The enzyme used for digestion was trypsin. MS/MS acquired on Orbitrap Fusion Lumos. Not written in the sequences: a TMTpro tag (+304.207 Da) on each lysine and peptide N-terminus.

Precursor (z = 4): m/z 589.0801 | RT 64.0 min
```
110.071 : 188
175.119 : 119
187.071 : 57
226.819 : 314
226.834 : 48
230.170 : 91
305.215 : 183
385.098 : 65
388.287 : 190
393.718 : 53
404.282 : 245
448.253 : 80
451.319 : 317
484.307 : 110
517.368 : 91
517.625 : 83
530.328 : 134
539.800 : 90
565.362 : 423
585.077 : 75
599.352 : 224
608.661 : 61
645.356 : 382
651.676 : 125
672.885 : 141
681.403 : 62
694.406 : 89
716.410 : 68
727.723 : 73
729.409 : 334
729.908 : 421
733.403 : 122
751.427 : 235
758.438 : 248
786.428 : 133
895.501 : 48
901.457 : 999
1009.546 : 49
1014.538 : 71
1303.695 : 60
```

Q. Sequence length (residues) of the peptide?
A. 14 amino acid residues.

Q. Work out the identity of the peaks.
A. 729.908 b7(2+), 645.356 y5, 758.438 y6, 599.352 b5(2+), 110.071 H immonium, 305.215 cleaved tag, 672.885 b6(2+), 530.328 y4, 651.676 b11(3+), 175.119 y1, 484.307 b3(2+), 448.253 y7(2+), 608.661 b10(3+), 1009.546 y8, 895.501 y7

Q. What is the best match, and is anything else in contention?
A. TEKTEFNHIDEIIR - 0.99